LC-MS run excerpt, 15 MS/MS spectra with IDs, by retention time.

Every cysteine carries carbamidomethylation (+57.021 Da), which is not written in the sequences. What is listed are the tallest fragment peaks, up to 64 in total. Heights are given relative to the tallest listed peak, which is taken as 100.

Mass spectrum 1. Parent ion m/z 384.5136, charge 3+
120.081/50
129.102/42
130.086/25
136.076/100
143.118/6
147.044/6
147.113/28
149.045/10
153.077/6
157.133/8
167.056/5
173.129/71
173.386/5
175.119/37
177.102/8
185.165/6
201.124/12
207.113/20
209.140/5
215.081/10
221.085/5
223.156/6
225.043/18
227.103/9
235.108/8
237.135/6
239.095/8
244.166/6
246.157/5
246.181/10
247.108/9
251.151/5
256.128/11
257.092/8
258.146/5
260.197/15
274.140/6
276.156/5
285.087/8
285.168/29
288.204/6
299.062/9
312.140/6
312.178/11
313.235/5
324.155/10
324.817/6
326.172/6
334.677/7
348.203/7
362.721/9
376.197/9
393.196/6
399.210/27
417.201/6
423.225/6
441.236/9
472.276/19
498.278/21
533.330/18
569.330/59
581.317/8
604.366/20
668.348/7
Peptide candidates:
* NGFTSM(+15.99)VSHR (high)
Annotated peaks:
175.119  y1
312.178  y2
399.210  y3
498.278  y4
417.201  y7^2+
581.317  y5-CH4SO
668.348  y6-CH4SO
120.081  imm. F

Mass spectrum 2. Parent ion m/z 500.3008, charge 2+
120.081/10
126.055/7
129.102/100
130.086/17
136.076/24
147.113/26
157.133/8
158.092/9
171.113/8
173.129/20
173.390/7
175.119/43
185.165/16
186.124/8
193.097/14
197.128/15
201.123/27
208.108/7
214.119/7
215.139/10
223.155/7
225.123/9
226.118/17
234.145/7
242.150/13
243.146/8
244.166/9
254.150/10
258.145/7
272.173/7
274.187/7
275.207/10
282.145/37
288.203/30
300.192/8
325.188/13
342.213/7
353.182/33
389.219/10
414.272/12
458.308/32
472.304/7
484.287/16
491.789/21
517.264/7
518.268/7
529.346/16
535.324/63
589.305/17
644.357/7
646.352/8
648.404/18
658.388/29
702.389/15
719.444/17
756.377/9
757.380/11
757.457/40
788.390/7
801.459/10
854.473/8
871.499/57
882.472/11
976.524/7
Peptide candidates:
* KNVEALGLR (high)
Annotated peaks:
175.119  y1
288.203  y2
458.308  y4
529.346  y5
658.388  y6
757.457  y7
871.499  y8
243.146  b2
342.213  b3
158.092  y1-NH3
854.473  y8-NH3
226.118  b2-NH3
325.188  b3-NH3
491.789  precursor-NH3^2+
242.150  internal ALG

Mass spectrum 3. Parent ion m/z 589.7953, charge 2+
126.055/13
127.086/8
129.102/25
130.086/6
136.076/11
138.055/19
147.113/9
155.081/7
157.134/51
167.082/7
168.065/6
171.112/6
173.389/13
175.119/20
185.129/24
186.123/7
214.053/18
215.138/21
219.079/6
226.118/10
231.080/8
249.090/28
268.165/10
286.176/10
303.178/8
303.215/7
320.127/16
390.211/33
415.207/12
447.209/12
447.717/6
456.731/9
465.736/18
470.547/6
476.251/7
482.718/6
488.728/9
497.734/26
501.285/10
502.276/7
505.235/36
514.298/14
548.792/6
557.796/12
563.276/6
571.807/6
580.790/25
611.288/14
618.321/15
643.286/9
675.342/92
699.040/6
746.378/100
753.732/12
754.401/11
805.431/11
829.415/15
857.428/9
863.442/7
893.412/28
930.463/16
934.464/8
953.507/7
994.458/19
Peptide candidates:
* ALTM(+15.99)AGLDSQR (high)
Annotated peaks:
175.119  y1
303.178  y2
390.211  y3
505.235  y4
618.321  y5
675.342  y6
746.378  y7
893.412  y8
447.209  y8^2+
994.458  y9
497.734  y9^2+
185.129  b2
286.176  b3
829.415  y8-CH4SO
930.463  y9-CH4SO
465.736  y9-CH4SO^2+
488.728  y9-H2O^2+
268.165  b3-H2O
157.134  a2
557.796  precursor-CH4SO^2+
580.790  precursor-H2O^2+
171.112  internal GL
215.138  internal LT
219.079  internal M(+15.99)A
231.080  internal TM(+15.99)-H2O
249.090  internal TM(+15.99)
320.127  internal TM(+15.99)A

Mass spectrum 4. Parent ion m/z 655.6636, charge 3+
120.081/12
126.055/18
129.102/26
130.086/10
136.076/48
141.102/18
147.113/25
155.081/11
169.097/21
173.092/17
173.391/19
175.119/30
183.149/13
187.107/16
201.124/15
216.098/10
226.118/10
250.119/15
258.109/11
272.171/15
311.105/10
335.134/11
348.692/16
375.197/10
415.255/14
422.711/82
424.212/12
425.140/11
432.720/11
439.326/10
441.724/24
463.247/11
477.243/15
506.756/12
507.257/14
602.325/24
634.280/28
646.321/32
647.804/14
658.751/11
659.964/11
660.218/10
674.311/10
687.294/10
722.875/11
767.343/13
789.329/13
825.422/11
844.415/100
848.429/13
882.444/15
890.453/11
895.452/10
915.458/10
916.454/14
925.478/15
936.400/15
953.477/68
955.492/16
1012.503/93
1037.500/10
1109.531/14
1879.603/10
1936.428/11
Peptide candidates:
* AGGGRDPLTGAPAPISDEQR (fairly high)
Annotated peaks:
175.119  y1
634.280  y5
844.415  y7
422.711  y7^2+
915.458  y8
1012.503  y9
506.756  y9^2+
890.453  y17^2+
825.422  b9
882.444  b10
441.724  b10^2+
953.477  b11
477.243  b11^2+
432.720  b10-H2O^2+
141.102  internal AP-CO
169.097  internal AP
201.124  internal IS
226.118  internal GAP
258.109  internal EQ
507.257  y9^2+ M+1

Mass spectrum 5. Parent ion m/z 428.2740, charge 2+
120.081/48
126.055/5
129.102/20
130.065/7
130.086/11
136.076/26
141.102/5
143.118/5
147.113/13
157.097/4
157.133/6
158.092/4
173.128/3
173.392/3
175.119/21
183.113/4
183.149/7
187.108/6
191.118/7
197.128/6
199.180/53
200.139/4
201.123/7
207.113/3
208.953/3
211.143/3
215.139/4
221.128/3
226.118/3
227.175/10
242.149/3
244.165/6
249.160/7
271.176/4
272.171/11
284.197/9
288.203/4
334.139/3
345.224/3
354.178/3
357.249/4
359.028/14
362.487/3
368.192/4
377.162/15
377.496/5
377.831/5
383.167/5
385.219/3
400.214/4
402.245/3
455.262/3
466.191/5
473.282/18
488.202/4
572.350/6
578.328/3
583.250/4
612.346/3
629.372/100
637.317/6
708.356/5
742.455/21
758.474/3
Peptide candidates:
* ILGVANLR (high)
Annotated peaks:
175.119  y1
288.203  y2
402.245  y3
473.282  y4
572.350  y5
629.372  y6
742.455  y7
227.175  b2
284.197  b3
158.092  y1-NH3
271.176  y2-NH3
385.219  y3-NH3
612.346  y6-NH3
199.180  a2
129.102  internal GV-CO
157.097  internal GV

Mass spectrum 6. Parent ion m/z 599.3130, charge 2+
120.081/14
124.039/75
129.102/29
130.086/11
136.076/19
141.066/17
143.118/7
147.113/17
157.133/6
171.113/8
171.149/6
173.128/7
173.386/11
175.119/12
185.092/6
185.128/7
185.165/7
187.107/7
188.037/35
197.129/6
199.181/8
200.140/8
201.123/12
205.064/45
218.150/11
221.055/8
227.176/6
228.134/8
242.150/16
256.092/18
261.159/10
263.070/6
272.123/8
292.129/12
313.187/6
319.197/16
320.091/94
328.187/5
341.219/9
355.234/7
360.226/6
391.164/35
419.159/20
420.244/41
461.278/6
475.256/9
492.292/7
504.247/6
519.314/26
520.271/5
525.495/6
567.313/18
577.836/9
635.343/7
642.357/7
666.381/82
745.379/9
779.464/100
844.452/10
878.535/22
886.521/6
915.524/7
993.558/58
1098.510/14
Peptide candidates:
* GM(+15.99)DVIFVTTAK (high)
Annotated peaks:
147.113  y1
218.150  y2
319.197  y3
420.244  y4
519.314  y5
666.381  y6
779.464  y7
878.535  y8
993.558  y9
205.064  b2
320.091  b3
419.159  b4
129.102  y1-H2O
130.086  y1-NH3
200.140  y2-H2O
201.123  y2-NH3
141.066  b2-CH4SO
256.092  b3-CH4SO
391.164  a4
567.313  precursor-CH4SO^2+
261.159  internal IF
263.070  internal M(+15.99)D
328.187  internal DVI
360.226  internal VIF
461.278  internal IFVT
475.256  internal DVIF
120.081  imm. F

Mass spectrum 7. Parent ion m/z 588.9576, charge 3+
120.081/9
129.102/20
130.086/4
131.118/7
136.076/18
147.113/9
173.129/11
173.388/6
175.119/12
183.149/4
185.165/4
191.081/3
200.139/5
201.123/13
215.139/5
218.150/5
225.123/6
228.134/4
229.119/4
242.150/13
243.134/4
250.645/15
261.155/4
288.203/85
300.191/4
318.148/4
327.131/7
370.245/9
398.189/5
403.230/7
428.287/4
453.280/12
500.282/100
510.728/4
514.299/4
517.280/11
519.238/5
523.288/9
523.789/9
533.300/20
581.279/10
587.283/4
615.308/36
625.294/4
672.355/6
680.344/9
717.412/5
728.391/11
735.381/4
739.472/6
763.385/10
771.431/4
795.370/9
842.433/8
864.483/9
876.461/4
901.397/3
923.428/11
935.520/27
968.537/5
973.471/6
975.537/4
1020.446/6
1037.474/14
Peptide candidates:
* KAGIM(+15.99)YDENLNPDIR (high)
Annotated peaks:
175.119  y1
288.203  y2
403.230  y3
500.282  y4
250.645  y4^2+
200.139  b2
370.245  b4
517.280  b5
680.344  b6
795.370  b7
398.189  b7^2+
120.081  b3-H2O^2+
453.280  b5-CH4SO
1020.446  b9-H2O
510.728  b9-H2O^2+
201.123  internal DI-CO
228.134  internal NL
229.119  internal DI
242.150  internal AGI
318.148  internal GIM(+15.99)
327.131  internal NPD
136.076  imm. Y

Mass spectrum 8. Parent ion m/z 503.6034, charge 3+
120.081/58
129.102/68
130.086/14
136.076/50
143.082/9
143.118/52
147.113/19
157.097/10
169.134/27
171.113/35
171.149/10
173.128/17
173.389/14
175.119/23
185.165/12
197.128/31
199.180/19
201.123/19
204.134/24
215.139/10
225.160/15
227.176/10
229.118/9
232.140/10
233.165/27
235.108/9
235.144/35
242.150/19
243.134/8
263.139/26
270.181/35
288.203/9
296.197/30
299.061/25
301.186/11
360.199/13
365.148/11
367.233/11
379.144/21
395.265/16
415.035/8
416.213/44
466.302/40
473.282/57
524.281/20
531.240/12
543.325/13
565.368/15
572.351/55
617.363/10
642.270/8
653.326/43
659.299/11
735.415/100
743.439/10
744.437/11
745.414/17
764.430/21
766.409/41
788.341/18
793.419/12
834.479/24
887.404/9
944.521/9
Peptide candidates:
* GVPVVVAVEQDPDGK (high)
Annotated peaks:
147.113  y1
204.134  y2
416.213  y4
531.240  y5
659.299  y6
788.341  y7
887.404  y8
157.097  b2
130.086  y1-NH3
642.270  y6-NH3
129.102  a2

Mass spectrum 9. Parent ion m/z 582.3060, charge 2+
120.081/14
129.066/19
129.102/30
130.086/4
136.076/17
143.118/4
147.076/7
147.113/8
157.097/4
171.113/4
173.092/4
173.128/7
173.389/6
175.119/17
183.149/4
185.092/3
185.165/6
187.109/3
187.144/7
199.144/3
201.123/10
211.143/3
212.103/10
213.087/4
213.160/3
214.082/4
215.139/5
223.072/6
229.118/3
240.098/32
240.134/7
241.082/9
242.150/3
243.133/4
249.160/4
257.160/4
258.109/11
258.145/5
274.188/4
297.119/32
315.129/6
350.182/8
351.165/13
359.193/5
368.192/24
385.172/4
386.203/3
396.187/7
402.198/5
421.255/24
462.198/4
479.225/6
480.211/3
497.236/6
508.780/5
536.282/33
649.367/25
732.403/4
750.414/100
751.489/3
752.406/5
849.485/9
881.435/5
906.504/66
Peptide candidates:
* EQGVTIDFVR (high)
Annotated peaks:
175.119  y1
274.188  y2
421.255  y3
536.282  y4
649.367  y5
750.414  y6
849.485  y7
906.504  y8
258.109  b2
315.129  b3
257.160  y2-NH3
732.403  y6-H2O
508.780  y9-H2O^2+
240.098  b2-H2O
241.082  b2-NH3
297.119  b3-H2O
396.187  b4-H2O
497.236  b5-H2O
129.102  internal GV-CO
157.097  internal GV
173.128  internal VT-CO
187.144  internal TI-CO
201.123  internal VT
215.139  internal TI
229.118  internal ID
240.134  internal GVT-H2O
258.145  internal GVT
386.203  internal QGVT
120.081  imm. F

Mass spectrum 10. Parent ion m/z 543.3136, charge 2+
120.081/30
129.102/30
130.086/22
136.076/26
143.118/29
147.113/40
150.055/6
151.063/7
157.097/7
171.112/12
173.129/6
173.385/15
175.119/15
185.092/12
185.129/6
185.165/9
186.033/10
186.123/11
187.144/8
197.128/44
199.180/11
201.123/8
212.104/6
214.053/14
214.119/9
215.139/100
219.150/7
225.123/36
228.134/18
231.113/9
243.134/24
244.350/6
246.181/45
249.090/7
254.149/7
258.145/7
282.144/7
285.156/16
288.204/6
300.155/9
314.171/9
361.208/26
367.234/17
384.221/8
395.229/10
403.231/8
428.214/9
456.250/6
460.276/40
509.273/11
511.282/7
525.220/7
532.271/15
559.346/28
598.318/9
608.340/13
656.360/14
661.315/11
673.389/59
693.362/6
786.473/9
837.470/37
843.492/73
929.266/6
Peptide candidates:
* ELGLNVVDVK (high)
Annotated peaks:
147.113  y1
246.181  y2
361.208  y3
460.276  y4
559.346  y5
673.389  y6
786.473  y7
843.492  y8
243.134  b2
300.155  b3
129.102  y1-H2O
130.086  y1-NH3
656.360  y6-NH3
225.123  b2-H2O
282.144  b3-H2O
395.229  b4-H2O
509.273  b5-H2O
608.340  b6-H2O
215.139  a2
143.118  internal LG-CO
171.112  internal LG
186.123  internal NV-CO
214.119  internal NV
228.134  internal LN
285.156  internal GLN
314.171  internal VVD
384.221  internal GLNV
428.214  internal NVVD

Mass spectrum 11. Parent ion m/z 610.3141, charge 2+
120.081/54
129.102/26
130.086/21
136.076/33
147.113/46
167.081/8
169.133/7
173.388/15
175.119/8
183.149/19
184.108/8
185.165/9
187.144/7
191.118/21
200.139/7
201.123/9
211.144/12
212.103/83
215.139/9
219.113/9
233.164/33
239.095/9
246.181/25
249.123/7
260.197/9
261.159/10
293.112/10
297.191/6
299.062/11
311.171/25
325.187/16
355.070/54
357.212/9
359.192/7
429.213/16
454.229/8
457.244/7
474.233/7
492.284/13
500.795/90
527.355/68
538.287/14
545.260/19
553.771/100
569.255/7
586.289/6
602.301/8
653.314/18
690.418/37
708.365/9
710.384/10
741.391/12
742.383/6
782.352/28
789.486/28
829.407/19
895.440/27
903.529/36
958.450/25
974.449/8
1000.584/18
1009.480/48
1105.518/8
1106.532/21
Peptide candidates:
* LPNLEDYEVK (high)
Annotated peaks:
147.113  y1
246.181  y2
538.287  y4
653.314  y5
782.352  y6
895.440  y7
1009.480  y8
1106.532  y9
553.771  y9^2+
211.144  b2
325.187  b3
974.449  b8
129.102  y1-H2O
130.086  y1-NH3
357.212  y3-H2O
545.260  y9-NH3^2+
183.149  a2
297.191  a3
454.229  internal PNLE
569.255  internal PNLED
136.076  imm. Y
Likely interfering peptide: IFESGVEYFK (2+), giving b2 261.159, y3 457.244, y4 586.289, y7 829.407, y8 958.450, y9 1105.518

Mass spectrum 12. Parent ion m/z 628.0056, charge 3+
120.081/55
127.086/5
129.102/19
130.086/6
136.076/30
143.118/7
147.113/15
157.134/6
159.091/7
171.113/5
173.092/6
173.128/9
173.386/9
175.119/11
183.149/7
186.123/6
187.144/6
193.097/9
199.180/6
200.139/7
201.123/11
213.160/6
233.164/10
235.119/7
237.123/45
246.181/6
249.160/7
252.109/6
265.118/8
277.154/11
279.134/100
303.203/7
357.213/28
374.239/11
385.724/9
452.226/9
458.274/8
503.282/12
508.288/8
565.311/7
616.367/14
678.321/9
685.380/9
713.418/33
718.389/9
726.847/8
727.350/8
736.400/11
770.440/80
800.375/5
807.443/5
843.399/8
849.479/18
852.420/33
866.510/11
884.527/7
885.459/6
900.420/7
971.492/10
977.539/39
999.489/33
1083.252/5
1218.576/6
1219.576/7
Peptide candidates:
* VTGGHISAEFIGPIEAGVK (high)
Annotated peaks:
147.113  y1
246.181  y2
303.203  y3
374.239  y4
503.282  y5
616.367  y6
713.418  y7
357.213  y7^2+
770.440  y8
385.724  y8^2+
201.123  b2
452.226  b5
565.311  b6
852.420  b9
999.489  b10
129.102  y1-H2O
130.086  y1-NH3
173.128  a2
971.492  a10
143.118  internal IG-CO
171.113  internal IG
252.109  internal GGH
120.081  imm. F

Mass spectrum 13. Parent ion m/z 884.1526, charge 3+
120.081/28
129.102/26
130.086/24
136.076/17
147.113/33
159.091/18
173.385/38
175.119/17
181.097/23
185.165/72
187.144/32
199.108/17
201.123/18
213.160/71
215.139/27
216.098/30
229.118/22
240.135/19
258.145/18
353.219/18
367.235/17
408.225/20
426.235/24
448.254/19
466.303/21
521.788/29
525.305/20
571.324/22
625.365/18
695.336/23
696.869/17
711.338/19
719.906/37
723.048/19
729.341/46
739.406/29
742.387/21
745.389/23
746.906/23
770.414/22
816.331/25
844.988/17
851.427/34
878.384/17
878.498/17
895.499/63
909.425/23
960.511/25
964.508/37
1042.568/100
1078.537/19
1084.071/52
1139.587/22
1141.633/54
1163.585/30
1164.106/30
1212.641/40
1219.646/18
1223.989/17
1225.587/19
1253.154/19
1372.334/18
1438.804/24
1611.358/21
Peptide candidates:
* VLISAPAKDDTTPTVVFGVNHDILK (fairly high)
Annotated peaks:
147.113  y1
187.144  y3^2+
625.365  y5
739.406  y6
895.499  y8
448.254  y8^2+
1042.568  y9
521.788  y9^2+
1141.633  y10
571.324  y10^2+
1438.804  y13
719.906  y13^2+
1084.071  y20^2+
1219.646  y23^2+
213.160  b2
1212.641  b12
1139.587  b22^2+
129.102  y1-H2O
130.086  y1-NH3
466.303  b5-H2O
878.498  b9-NH3
696.869  b14-H2O^2+
185.165  a2
181.097  internal TP-H2O
199.108  internal TP
201.123  internal IS
229.118  internal DI
240.135  internal APA
120.081  imm. F

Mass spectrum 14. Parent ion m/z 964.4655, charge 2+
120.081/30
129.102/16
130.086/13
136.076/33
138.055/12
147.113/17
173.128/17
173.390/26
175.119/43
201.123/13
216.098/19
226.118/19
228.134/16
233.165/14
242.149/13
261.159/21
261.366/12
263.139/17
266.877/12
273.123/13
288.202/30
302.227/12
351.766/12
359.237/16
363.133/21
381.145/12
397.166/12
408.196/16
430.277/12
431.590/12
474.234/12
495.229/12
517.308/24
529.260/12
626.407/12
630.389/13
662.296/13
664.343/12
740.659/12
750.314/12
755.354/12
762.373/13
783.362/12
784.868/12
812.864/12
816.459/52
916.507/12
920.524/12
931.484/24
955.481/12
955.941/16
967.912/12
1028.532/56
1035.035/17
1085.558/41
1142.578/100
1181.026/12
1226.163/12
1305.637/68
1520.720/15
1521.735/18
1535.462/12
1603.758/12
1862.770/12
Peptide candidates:
* YLMSQYGGPDGELSAALR (high)
Annotated peaks:
175.119  y1
288.202  y2
359.237  y3
430.277  y4
517.308  y5
630.389  y6
816.459  y8
931.484  y9
1028.532  y10
1085.558  y11
1142.578  y12
1305.637  y13
1520.720  y15
408.196  b3
495.229  b4
955.941  precursor-NH3^2+
173.128  internal LS-CO
201.123  internal LS
216.098  internal SQ
136.076  imm. Y
1521.735  y15 M+1

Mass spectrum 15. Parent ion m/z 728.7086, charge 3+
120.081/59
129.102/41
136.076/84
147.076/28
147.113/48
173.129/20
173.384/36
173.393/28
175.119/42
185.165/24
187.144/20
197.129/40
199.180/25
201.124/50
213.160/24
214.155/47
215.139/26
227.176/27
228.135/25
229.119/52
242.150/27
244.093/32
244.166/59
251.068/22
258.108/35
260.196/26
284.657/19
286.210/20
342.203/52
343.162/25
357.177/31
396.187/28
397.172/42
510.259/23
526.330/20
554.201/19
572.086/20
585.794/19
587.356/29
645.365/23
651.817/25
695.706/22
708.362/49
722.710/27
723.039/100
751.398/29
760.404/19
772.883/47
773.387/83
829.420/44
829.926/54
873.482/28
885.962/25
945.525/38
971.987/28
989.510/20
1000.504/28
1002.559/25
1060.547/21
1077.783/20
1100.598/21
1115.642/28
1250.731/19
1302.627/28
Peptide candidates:
* QLGDIIEIDQADIDKLNDR (high)
Annotated peaks:
175.119  y1
645.365  y5
760.404  y6
873.482  y7
1302.627  y11
651.817  y11^2+
708.362  y12^2+
772.883  y13^2+
829.420  y14^2+
885.962  y15^2+
971.987  y17^2+
242.150  b2
585.794  y10-NH3^2+
396.187  b4-H2O
397.172  b4-NH3
510.259  b5-NH3
751.398  b7-H2O
214.155  a2
722.710  precursor-H2O^3+
723.039  precursor-NH3^3+
342.203  internal DII
343.162  internal LND
357.177  internal IDQ
773.387  y13^2+ M+1
829.926  y14^2+ M+1

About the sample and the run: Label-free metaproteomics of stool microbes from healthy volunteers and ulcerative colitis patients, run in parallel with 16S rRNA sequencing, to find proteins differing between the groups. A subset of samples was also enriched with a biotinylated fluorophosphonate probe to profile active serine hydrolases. Sample conditions: organism: human gut microbiota; material: fecal microbes (stool). Protease for the digest: trypsin. Tandem mass spectra were obtained on Orbitrap Fusion by means of HCD fragmentation.